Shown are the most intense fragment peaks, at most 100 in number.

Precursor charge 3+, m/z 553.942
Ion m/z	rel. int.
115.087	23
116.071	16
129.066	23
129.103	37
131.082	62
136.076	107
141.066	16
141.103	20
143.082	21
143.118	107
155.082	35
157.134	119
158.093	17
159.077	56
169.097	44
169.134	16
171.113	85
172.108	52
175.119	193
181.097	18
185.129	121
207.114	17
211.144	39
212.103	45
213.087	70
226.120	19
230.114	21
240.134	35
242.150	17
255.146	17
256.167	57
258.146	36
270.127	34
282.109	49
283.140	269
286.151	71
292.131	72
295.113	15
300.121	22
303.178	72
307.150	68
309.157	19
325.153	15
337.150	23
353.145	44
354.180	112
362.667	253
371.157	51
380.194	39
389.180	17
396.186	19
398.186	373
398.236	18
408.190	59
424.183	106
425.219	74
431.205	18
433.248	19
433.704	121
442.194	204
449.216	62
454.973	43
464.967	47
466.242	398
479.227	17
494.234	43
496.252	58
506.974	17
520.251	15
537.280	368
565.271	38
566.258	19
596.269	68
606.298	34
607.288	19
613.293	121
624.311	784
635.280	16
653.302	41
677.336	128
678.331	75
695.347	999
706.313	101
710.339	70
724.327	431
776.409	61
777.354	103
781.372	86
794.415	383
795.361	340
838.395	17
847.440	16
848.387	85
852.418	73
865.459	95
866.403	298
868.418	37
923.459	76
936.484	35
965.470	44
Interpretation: APDSAPGQAAVASAYQR
ID confidence: 99%
Formula: C70H110N22O25 | Intensity explained: 73% | Bond coverage: 13 of 16 | Protein: Phenylethanolamine N-methyltransferase (PNMT, P11086) | Protein positions: 13-29 | Species: Homo sapiens | Neutral mass: 1658.804 Da | Order not fixed by the main ion series: A1-P2, D3-S4, P6-G7
Fragment annotation:
* 695.35 = y6
* 624.31 = y5
* 724.33 = b8
* 466.24 = y3
* 794.42 = y7
* 537.28 = y4
* 795.36 = b9
* 866.40 = b10
* 283.14 = PGQ internal
* 442.19 = b5
* 175.12 = y1
* 677.34 = y6-18
* 354.18 = APGQ internal
* 143.12 = AV-28 internal
* 136.08 = Y immonium
* 424.18 = b5-18
* 777.35 = b9-18
* 706.31 = b8-18
* 865.46 = y8
* 171.11 = AV internal
* 848.39 = b10-18
* 292.13 = YQ internal
* 303.18 = y2
* 286.15 = y2-17
* 213.09 = PD internal
* 596.27 = b7
* 449.22 = y3-17
* 131.08 = SA-28 internal
* 776.41 = y7-18
* 159.08 = SA internal
* 371.16 = b4
* 282.11 = PDS-18 internal
* 212.10 = ASA-18 internal
* 965.47 = b11
* 353.15 = b4-18
* 169.10 = b2
* 258.15 = VAS internal
* 240.13 = VAS-18 internal
* 936.48 = y9
* 155.08 = PG internal
* 606.30 = y5-18
* 115.09 = AA-28 internal
* 300.12 = PDS internal
* 230.11 = ASA internal
* 143.08 = AA internal
* 141.10 = a2
* 226.12 = APG internal
* 607.29 = y5-17
* 242.15 = AAV internal
* 158.09 = y1-17
* 847.44 = y8-18
* 141.07 = SA-18 internal
* 520.25 = y4-17

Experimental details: Sampled organism(s): Homo sapiens. Fragmentation by HCD.